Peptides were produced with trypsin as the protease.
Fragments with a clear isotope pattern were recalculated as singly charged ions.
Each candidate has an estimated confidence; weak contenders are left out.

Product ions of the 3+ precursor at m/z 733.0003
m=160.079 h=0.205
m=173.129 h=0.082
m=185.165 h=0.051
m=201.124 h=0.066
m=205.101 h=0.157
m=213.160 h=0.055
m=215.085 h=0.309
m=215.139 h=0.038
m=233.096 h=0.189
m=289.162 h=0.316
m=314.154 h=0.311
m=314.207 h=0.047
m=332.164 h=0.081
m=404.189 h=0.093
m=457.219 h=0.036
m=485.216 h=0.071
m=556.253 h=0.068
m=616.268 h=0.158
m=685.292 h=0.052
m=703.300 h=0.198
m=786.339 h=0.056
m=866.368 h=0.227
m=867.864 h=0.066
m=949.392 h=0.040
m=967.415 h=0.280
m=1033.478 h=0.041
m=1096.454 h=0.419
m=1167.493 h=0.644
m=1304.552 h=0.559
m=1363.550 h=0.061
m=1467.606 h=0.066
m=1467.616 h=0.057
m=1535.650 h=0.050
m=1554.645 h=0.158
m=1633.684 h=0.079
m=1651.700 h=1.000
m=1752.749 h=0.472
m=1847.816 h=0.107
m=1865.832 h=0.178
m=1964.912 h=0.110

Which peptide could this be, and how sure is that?
MTVLTPSYHAETYSPDDNR, 99%

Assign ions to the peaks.
y(2)	289.162
y(3)	404.189
y(5)	616.268
y(6)	703.300
y(7)	866.368
y(8)	967.415
y(9)	1096.454
y(10)	1167.493
y(11)	1304.552
y(12)	1467.616
y(13)	1554.645
y(14)	1651.700
y(15)	1752.749
y(16)	1865.832
y(17)	1964.912
y(18) 2+	1033.478
b(2)	233.096
b(3)	332.164
y(6)-H2O	685.292
y(14)-H2O	1633.684
y(16)-H2O	1847.816
b(2)-H2O	215.085
b(3)-H2O	314.154
a(2)	205.101
int(TV-CO)	173.129
int(VL-CO)	185.165
int(TV)	201.124
int(VL)	213.160
int(LT)	215.139
int(TVL)	314.207
int(PSYH)	485.216
int(PSYHA)	556.253

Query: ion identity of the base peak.
m/z 1651.700 represents y(14), namely the last 14 residues (PSYHAETYSPDDNR), charge 1+.